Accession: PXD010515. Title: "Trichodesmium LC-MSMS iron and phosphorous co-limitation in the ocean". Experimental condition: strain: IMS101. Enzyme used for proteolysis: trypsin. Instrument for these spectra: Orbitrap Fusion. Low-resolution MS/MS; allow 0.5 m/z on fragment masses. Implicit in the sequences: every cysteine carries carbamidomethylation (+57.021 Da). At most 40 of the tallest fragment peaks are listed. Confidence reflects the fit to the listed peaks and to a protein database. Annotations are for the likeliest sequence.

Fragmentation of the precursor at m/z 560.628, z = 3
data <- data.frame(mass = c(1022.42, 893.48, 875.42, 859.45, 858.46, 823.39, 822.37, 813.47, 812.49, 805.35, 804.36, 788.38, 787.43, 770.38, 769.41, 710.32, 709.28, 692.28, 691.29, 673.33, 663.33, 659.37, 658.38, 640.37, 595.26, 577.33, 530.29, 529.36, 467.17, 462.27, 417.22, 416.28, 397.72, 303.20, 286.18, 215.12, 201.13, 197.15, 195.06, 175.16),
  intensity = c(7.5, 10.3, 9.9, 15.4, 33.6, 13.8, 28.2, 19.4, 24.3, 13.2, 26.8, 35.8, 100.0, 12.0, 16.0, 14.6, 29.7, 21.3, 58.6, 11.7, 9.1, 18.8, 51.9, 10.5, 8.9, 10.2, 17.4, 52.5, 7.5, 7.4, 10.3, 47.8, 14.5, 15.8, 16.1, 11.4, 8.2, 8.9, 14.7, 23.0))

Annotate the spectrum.
mz,ion
175.16,y1 +R
303.20,y2 +Q
416.28,y3 +L
529.36,y4 +L
658.38,y5 +E
787.43,y6 +E
858.46,y7 +A
595.26,b5
709.28,b6 +N
822.37,b7 +L
893.48,b8 +A
1022.42,b9 +E
286.18,y2-NH3
640.37,y5-H2O
769.41,y6-H2O
577.33,b5-H2O
691.29,b6-H2O
804.36,b7-H2O
875.42,b8-H2O
215.12,a2
417.22,y3 iso1
530.29,y4 iso1
659.37,y5 iso1
710.32,b6 iso1
788.38,y6 iso1
805.35,b7-H2O iso1
823.39,b7 iso1
859.45,y7 iso1

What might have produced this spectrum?
EIQHSNLAEELLQR
Est. probability: 99%

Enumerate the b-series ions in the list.
b5, b6, b7, b8 and b9.